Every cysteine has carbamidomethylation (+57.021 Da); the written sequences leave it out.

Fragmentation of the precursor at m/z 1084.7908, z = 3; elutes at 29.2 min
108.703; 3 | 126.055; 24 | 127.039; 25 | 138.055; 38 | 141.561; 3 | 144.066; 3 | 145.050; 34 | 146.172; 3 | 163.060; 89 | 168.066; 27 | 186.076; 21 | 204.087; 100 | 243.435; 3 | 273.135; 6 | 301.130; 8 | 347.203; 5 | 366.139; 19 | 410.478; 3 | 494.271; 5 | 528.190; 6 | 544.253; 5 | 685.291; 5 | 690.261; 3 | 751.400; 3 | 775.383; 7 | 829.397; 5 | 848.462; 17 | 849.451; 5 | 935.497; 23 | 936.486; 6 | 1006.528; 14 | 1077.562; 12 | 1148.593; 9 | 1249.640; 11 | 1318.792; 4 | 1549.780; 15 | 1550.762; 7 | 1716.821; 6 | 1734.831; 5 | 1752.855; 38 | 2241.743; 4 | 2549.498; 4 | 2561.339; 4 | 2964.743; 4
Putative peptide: N[+1702.5813]WTAAASPSAVFATR (very likely)
Mods: an N-glycan of composition HexNAc2Hex8 on N1; Formula: C133H210N22O71; Monoisotopic mass: 3251.3498 Da; Precursor mass error: +0.2 ppm; Cleavages seen: 9 of 14; Organism: Homo sapiens; Residues whose order the peaks leave open: N1-W2, S9-V11, A13-R15
Fragment ions:
mz,ion
347.203,y3
494.271,y4
751.400,y7
848.462,y8
935.497,y9
1006.528,y10
1077.562,y11
1148.593,y12
1249.640,y13
301.130,b2
544.253,b5
685.291,b7-NH3
273.135,a2
138.055,HexNAc fragment
144.066,HexNAc fragment
168.066,HexNAc-2H2O
186.076,HexNAc-H2O
204.087,HexNAc
366.139,HexHexNAc
528.190,Hex2HexNAc
775.383,Y0++
1549.780,Y0
1752.855,Y1

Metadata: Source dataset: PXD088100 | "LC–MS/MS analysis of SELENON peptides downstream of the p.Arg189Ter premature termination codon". This one is from Homo sapiens. The sample: strain: HEK293; material: cultured cells; genotype: expressing wild-type SELENON (FLAG-tagged); treatment: sodium selenite; dose: 1 µM; extract: whole-cell lysate, gel-separated. Peptides were produced with trypsin as the protease. Setup: Q Exactive, HCD.